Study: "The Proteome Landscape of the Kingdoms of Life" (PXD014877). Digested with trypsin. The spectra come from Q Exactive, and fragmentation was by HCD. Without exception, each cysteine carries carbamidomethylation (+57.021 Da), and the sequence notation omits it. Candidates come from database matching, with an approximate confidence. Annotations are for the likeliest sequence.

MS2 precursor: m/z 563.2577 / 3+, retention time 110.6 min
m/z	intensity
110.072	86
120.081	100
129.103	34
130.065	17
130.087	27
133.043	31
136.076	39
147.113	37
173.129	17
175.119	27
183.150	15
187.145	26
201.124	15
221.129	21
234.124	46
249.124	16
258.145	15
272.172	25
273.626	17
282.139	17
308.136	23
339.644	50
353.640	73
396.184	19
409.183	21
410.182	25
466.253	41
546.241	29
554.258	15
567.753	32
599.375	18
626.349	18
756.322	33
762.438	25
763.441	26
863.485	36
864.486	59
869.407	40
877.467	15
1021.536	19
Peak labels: 147.113 -> y1, 554.258 -> y4, 756.322 -> y6, 869.407 -> y7, 409.183 -> b4, 546.241 -> b5, 273.626 -> b5(2+), 353.640 -> b6(2+), 410.182 -> b7(2+), 567.753 -> b10(2+), 129.103 -> y1-18, 130.087 -> y1-17, 258.145 -> y2-18, 173.129 -> internal IS-28, 201.124 -> internal IS, 110.072 -> imm. H, 120.081 -> imm. F, 133.043 -> imm. C(cam)
Peptide: HGVDHCIISDMFEK
Confidence: 99%
PTMs: only the fixed ones
Chemical formula: C72H110N20O23S2
Intensity explained: 52%
Bonds covered: 7 of 13
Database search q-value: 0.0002
Protein match: Spliceosome associated factor 3, U4/U6 recycling protein (SART3, A0A8V0ZQW6)
Protein's organism: Gallus gallus